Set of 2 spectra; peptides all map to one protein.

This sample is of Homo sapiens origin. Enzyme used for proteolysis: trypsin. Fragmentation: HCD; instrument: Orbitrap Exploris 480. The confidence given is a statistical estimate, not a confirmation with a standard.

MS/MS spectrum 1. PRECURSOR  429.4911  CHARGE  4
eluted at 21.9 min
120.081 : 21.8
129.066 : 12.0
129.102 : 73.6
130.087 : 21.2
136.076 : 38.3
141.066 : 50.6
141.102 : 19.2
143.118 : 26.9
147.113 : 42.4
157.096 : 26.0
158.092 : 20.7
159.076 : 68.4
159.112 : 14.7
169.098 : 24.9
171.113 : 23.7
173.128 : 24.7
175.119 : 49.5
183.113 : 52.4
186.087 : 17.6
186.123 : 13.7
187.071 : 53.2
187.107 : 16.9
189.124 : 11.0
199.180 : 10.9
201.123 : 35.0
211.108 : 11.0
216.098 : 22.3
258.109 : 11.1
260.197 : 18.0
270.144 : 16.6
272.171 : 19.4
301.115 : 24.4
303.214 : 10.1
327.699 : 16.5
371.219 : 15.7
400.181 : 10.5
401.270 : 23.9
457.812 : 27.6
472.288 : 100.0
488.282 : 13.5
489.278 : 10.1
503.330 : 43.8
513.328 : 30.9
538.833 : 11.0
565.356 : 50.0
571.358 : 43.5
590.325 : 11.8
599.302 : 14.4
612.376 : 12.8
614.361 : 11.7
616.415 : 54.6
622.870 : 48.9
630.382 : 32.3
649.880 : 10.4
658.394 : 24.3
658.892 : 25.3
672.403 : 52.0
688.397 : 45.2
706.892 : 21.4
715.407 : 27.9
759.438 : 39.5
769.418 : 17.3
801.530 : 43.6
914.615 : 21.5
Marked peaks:
* 129.10 = a2
* 157.10 = b2
* 158.09 = y1-NH3
* 175.12 = y1
* 301.12 = GEN internal
* 303.21 = y2
* 400.18 = b4
* 401.27 = y6 2+
* 457.81 = y7 2+
* 503.33 = y4
* 513.33 = y8-NH3 2+
* 565.36 = y9 2+
* 614.36 = y10-NH3 2+
* 616.42 = y5
* 622.87 = y10 2+
* 649.88 = y11-NH3 2+
* 658.39 = y11 2+
* 658.89 = y11 2+ M+1
* 706.89 = y12-NH3 2+
* 715.41 = y12 2+
* 801.53 = y6
* 914.62 = y7
Peptide call: VGENADSQIK(+57.02)LSIKR, 0.90

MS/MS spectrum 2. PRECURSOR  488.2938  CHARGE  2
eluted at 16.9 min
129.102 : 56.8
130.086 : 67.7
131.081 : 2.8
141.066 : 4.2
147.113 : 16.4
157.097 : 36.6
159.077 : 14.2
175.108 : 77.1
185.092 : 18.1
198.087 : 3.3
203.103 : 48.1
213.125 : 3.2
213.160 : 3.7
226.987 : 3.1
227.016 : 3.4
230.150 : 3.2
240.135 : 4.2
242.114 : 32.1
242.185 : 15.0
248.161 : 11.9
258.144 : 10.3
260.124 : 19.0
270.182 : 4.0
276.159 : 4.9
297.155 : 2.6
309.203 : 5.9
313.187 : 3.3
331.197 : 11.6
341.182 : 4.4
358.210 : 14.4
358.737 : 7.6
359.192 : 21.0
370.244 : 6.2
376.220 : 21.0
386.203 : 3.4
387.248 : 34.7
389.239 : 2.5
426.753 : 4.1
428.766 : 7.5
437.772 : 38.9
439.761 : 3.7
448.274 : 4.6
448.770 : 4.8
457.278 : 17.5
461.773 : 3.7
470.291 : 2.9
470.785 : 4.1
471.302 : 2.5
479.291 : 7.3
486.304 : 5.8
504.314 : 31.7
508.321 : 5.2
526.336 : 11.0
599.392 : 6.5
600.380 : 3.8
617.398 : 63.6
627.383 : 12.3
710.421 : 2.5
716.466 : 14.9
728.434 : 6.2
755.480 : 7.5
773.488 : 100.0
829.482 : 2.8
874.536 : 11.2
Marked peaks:
* 129.10 = y1-H2O
* 130.09 = y1-NH3
* 131.08 = TG-CO internal
* 141.07 = TG-H2O internal
* 147.11 = y1
* 157.10 = GV internal
* 159.08 = TG internal
* 175.11 = a2
* 185.09 = b2-H2O
* 203.10 = b2
* 213.16 = VL internal
* 230.15 = y2-H2O
* 240.14 = TGV-H2O internal
* 242.11 = b3-H2O
* 242.19 = LK internal
* 248.16 = y2
* 258.14 = TGV internal
* 260.12 = b3
* 270.18 = GVL internal
* 309.20 = y5 2+
* 331.20 = a4
* 341.18 = b4-H2O
* 358.21 = y3-H2O
* 358.74 = y6 2+
* 359.19 = b4
* 370.24 = LKQ internal
* 376.22 = y3
* 387.25 = y7 2+
* 428.77 = y8-H2O 2+
* 437.77 = y8 2+
* 479.29 = prec-H2O 2+
* 486.30 = y4-H2O
* 504.31 = y4
* 599.39 = y5-H2O
* 617.40 = y5
* 710.42 = b7-H2O
* 716.47 = y6
* 728.43 = b7
* 755.48 = y7-H2O
* 773.49 = y7
* 829.48 = b8
* 874.54 = y8
Peptide call: TTGVLKQTK, 0.99

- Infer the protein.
  Histone H1.0 (H1-0, P07305).

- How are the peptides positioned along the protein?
  VGENADSQIKLSIKR (60-74), TTGVLKQTK (77-85).

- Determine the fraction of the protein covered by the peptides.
  24 of the 194 residues, or 12%.